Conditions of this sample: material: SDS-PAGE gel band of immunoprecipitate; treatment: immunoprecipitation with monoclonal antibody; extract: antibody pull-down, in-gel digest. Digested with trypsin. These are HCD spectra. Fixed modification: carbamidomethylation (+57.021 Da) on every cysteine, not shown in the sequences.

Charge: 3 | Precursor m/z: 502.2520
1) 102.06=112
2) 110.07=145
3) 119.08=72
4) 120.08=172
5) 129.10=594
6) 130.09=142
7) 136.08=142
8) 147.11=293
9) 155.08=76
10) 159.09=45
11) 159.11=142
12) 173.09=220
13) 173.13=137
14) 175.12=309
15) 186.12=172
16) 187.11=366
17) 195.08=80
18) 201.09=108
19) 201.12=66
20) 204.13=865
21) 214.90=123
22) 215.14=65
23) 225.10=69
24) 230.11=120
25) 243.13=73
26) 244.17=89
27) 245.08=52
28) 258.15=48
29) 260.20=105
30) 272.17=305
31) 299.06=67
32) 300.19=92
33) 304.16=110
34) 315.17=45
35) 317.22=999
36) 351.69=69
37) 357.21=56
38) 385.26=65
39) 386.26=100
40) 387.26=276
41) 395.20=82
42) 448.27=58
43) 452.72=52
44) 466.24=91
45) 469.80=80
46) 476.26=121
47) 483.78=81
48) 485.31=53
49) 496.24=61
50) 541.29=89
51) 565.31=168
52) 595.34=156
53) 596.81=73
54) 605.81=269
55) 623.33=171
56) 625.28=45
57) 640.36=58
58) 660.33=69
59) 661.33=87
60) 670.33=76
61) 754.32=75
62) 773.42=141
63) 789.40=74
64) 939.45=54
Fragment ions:
| m/z | ion |
|---|---|
| 204.13 | y2 |
| 129.10 | y1-18 |
| 187.11 | y2-17 |
| 147.11 | y1 |
| 186.12 | y2-18 |
| 120.08 | immonium F |
| 623.33 | b5 |
| 595.34 | a5 |
| 136.08 | immonium Y |
| 130.09 | y1-17 |
| 476.26 | b4 |
| 102.06 | immonium E |
| 754.32 | y6 |
| 496.24 | y4 |
| 448.27 | a4 |
| 315.17 | y3-18 |
| 625.28 | y5 |
Call: RFTAFKEEYEGK [0.99]
PTMs: none; Calculated monoisotopic mass: 1503.7358 Da; Mass error: -1.1 ppm; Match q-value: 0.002; Residues whose order the peaks leave open: R1-A4, Y9-E10